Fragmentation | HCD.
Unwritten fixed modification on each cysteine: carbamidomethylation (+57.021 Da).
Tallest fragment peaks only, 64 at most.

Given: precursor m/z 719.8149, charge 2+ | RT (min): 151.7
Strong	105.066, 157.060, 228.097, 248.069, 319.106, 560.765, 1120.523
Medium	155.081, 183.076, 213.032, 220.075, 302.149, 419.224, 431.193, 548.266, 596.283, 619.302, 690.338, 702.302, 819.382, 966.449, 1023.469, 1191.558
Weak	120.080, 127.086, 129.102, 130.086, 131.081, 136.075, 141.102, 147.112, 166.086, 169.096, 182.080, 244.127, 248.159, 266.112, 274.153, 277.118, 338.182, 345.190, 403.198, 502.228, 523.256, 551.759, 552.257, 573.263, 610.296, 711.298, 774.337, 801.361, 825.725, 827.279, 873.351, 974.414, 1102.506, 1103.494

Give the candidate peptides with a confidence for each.
SCAPGFEAAEGNTK
P(correct): 99%

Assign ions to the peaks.
| m/z | ion |
|---|---|
| 1120.523 | y11 |
| 560.765 | y11²⁺ |
| 248.069 | b2 |
| 319.106 | b3 |
| 690.338 | y7 |
| 596.283 | y12²⁺ |
| 1023.469 | y10 |
| 819.382 | y8 |
| 619.302 | y6 |
| 1191.558 | y12 |
| 419.224 | y4 |
| 966.449 | y9 |
| 155.081 | int. PG |
| 548.266 | y5 |
| 431.193 | int. PGFE |
| 302.149 | int. PGF |
| 220.075 | a2 |
| 502.228 | int. PGFEA |
| 1103.494 | y11-NH3 |
| 1102.506 | y11-H2O |
| 248.159 | y2 |
| 552.257 | y11-NH3²⁺ |
| 551.759 | y11-H2O²⁺ |
| 573.263 | int. PGFEAA |
| 120.080 | imm(F) |
| 141.102 | int. AP-CO |
| 130.086 | y1-NH3 |
| 169.096 | int. AP |
| 129.102 | y1-H2O |
| 711.298 | precursor-NH3²⁺ |
| 147.112 | y1 |
| 127.086 | int. PG-CO |
| 277.118 | int. FE |
| 873.351 | b9-H2O |

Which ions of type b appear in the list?
b2 and b3.

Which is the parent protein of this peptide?
Ephrin type-B receptor 4 (EPHB4, P54760), residues 254 to 267.

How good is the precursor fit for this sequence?
The calculated m/z is 719.8170, so the error is -2.9 ppm.

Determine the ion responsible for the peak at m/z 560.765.
The annotation at m/z 560.765 is y11²⁺, which stands for the last 11 residues (PGFEAAEGNTK), charge 2+.